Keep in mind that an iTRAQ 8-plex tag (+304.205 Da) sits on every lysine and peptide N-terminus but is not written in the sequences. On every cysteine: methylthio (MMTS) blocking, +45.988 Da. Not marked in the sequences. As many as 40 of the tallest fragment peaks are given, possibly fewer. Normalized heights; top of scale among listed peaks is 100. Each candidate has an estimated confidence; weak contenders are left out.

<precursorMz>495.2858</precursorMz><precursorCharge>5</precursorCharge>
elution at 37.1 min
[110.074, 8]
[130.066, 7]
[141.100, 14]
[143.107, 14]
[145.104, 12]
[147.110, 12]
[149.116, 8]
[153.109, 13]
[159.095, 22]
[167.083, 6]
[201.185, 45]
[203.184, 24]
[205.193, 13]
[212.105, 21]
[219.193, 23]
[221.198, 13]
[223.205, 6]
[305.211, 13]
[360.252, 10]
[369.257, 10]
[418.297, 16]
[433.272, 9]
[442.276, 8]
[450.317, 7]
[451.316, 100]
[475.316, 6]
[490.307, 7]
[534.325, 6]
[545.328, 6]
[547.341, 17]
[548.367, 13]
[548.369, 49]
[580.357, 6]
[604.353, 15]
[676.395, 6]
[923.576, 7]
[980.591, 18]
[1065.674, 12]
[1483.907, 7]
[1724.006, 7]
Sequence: KGEGLPNFDNNNIK (90%)
PTMs: only the fixed ones
Molecular formula: C88[13C]21H178N29[15N]3O32
Error: +1.0 ppm
Matched intensity: 27%
Bond coverage: 5 of 13
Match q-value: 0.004
Organism: Homo sapiens
Precursor neutral mass: 2471.393 Da
Order taken from the database: G2-E3, P6-I13
Peak annotations: 451.32 -> y1 +K, 369.26 -> b1(2+) +K, 923.58 -> b3 +GE, 980.59 -> b4 +G, 547.34 -> b5(2+) +L, 305.21 -> whole tag

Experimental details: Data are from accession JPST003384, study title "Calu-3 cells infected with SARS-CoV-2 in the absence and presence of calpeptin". Derived from Homo sapiens. Sample details: strain: Calu-3; material: cells. Digestion enzyme: trypsin. Spectrometer: TripleTOF 5600.